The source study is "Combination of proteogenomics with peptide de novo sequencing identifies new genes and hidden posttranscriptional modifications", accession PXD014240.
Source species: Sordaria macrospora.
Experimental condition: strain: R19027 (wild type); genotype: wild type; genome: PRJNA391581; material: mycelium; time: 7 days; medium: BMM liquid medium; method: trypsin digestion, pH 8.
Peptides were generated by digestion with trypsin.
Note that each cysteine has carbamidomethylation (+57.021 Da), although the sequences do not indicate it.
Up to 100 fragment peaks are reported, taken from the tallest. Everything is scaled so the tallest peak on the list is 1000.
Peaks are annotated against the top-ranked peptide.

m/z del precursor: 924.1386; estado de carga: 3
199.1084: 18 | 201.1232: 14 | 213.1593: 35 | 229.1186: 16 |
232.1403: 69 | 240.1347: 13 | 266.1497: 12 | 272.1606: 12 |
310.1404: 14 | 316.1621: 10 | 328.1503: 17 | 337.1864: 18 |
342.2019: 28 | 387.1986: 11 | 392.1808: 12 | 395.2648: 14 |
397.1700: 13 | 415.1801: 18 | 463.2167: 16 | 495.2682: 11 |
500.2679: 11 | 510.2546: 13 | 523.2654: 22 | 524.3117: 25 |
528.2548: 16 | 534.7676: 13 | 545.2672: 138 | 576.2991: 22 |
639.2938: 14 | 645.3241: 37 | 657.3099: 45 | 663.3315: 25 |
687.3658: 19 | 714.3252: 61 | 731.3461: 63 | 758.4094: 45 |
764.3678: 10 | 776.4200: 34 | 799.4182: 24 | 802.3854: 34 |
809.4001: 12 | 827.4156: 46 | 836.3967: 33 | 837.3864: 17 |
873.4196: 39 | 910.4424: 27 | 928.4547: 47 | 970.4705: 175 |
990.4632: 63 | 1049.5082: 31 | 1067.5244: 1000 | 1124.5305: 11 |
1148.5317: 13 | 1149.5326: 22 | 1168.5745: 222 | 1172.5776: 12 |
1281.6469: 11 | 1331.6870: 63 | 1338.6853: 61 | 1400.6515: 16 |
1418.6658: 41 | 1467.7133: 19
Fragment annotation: 232.1403 = y2 | 545.2672 = y5 | 731.3461 = y6 | 802.3854 = y7 | 873.4196 = y8 | 970.4705 = y9 | 1067.5244 = y10 | 1168.5745 = y11 | 1281.6469 = y12 | 1338.6853 = y13 | 1467.7133 = y14 | 213.1593 = b2 | 342.2019 = b3 | 576.2991 = b5 | 663.3315 = b6 | 776.4200 = b7 | 714.3252 = y6-NH3 | 1049.5082 = y10-H2O | 645.3241 = b6-H2O | 758.4094 = b7-H2O | 1172.5776 = b11-H2O | 199.1084 = int. PT | 201.1232 = int. SL | 229.1186 = int. VE | 240.1347 = int. PAA | 266.1497 = int. PPA | 272.1606 = int. ASL | 310.1404 = int. PTE-H2O | 328.1503 = int. PTE | 337.1864 = int. PPAA | 392.1808 = int. VEY | 415.1801 = int. PTES | 463.2167 = int. VEYA | 523.2654 = int. PPAAW | 657.3099 = int. PTESLE
Best candidate: IVEYASLPTESLEGITPPAAWPTDGR
Reliability: very high, 99%
Chemical formula: C125H192N30O41
Cleavages seen: 16 of 25
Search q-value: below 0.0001
Residues whose order the peaks leave open: I1-V2, Y4-A5, P8-L12, P22-D24, G25-R26